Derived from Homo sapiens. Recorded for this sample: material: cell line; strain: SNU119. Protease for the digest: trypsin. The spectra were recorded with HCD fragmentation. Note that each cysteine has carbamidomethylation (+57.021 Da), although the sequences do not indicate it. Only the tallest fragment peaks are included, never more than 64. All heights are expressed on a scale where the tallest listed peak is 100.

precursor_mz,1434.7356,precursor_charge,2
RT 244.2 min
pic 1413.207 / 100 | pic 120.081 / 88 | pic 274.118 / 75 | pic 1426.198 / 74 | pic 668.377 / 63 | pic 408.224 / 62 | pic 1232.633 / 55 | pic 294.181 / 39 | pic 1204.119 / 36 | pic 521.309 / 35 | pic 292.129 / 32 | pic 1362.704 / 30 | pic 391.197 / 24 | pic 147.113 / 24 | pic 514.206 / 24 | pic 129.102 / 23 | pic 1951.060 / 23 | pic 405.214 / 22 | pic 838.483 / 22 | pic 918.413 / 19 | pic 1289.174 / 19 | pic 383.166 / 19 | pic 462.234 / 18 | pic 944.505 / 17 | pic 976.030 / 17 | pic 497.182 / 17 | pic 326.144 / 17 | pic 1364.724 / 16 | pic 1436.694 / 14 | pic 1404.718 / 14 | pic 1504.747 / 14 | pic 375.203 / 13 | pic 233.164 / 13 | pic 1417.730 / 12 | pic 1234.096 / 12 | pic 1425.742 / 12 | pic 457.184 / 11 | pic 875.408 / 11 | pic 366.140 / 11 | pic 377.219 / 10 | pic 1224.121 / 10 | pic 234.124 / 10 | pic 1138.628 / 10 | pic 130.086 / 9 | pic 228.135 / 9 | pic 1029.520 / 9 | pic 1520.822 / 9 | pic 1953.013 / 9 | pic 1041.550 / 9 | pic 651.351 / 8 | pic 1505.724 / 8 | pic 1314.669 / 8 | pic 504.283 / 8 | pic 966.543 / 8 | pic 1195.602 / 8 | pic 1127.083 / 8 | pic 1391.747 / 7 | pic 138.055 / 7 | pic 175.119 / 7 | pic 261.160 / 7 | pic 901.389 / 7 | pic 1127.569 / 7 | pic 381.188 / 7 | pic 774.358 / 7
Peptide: [Carbamyl]-TFIGPGGNMPGYLRPETAQGIFLNFK, probability 99%
Mods: carbamylation on the N-terminus | Molecular formula: C132H198N34O36S | Theoretical neutral mass: 2867.4429 Da | Precursor error: +4.8 ppm | Cleavages seen: 17 of 25 | Species: Homo sapiens
Peak identities: 120.081 -> immonium F, 274.118 -> b2-H2O, 668.377 -> y5, 408.224 -> y3, 1232.633 -> y23++, 294.181 -> y2, 1204.119 -> y22++, 521.309 -> y4, 292.129 -> b2, 1362.704 -> y25++, 391.197 -> y3-NH3, 147.113 -> y1, 129.102 -> y1-H2O, 1951.060 -> y17, 405.214 -> b3, 838.483 -> y7, 918.413 -> b9, 1289.174 -> y24++, 462.234 -> b4, 976.030 -> y17++, 326.144 -> PGGN internal, 1364.724 -> y12, 1504.747 -> b14, 375.203 -> FLN internal, 233.164 -> FI-CO internal, 457.184 -> PGGNM internal, 377.219 -> a3, 1224.121 -> y23-NH3++, 1138.628 -> y10, 130.086 -> y1-NH3, 228.135 -> LN internal, 1520.822 -> y13, 1041.550 -> y18++, 651.351 -> y5-NH3, 504.283 -> y4-NH3, 966.543 -> y8, 1195.602 -> y22-NH3++, 1127.083 -> y20++, 261.160 -> FI internal, 901.389 -> b9-NH3